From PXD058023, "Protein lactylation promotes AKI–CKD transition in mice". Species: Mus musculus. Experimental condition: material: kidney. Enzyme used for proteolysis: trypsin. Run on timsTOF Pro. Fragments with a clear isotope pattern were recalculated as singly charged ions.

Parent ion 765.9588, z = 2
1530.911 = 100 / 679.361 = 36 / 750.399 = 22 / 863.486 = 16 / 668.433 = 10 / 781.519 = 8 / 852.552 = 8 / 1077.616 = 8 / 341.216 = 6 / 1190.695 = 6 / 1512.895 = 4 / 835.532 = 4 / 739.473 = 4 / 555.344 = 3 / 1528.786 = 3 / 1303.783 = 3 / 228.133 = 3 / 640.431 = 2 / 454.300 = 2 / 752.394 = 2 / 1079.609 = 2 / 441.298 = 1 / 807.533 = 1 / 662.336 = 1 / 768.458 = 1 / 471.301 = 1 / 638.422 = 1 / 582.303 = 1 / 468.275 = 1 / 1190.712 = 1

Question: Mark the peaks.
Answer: 582.30 (y6), 679.36 (y7), 750.40 (y8), 863.49 (y9), 1077.62 (y10), 1190.70 (y11), 1303.78 (y12), 228.13 (b2), 341.22 (b3), 454.30 (b4), 668.43 (b5), 781.52 (b6), 852.55 (b7), 662.34 (y7-NH3), 835.53 (b7-NH3), 1530.91 (prec), 555.34 (internal NILK[+86.0368])

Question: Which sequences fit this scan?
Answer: LNILK[+86.0368]LAPGGHVGR
Assignment confidence: 90%